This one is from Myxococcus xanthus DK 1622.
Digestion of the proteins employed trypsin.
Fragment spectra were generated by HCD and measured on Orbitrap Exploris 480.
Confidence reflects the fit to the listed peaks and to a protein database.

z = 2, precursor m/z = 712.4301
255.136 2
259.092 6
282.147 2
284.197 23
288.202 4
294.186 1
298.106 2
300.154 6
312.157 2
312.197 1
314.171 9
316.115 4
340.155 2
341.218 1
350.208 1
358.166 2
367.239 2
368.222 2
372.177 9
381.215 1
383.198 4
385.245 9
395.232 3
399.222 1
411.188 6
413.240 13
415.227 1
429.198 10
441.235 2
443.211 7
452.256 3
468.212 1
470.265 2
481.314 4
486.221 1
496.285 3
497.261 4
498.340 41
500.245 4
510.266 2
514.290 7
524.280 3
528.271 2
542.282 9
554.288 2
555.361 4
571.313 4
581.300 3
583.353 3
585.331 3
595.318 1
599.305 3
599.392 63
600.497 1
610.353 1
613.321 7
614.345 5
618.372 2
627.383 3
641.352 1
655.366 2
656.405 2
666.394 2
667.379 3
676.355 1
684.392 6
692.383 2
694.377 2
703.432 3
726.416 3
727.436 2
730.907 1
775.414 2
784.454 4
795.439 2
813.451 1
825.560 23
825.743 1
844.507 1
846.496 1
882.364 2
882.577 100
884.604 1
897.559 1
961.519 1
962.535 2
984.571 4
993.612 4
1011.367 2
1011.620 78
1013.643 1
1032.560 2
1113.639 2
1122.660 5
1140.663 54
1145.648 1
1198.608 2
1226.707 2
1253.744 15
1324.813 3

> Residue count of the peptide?
A total of 13 residues.

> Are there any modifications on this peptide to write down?
None.

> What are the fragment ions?
288.20 [y2], 498.34 [y4], 599.39 [y5], 825.56 [y7], 882.58 [y8], 1011.62 [y9], 1140.66 [y10], 1253.74 [y11], 627.38 [y11 2+], 284.20 [b3], 413.24 [b4], 542.28 [b5], 599.31 [b6], 481.31 [y4-NH3], 993.61 [y9-H2O], 1122.66 [y10-H2O], 618.37 [y11-H2O 2+], 395.23 [b4-H2O], 694.38 [b7-H2O], 385.25 [a4], 514.29 [a5], 259.09 [EE internal], 282.15 [EGL-H2O internal], 298.11 [EEG-H2O internal], 300.15 [EGL internal], 314.17 [ALE internal], 316.12 [EEG internal], 372.18 [LEE internal], 429.20 [LEEG internal], 443.21 [ALEE internal]

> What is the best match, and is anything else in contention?
1) VALEEGLITPILR, probability 99%

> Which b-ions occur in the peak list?
b3, b4, b5 and b6.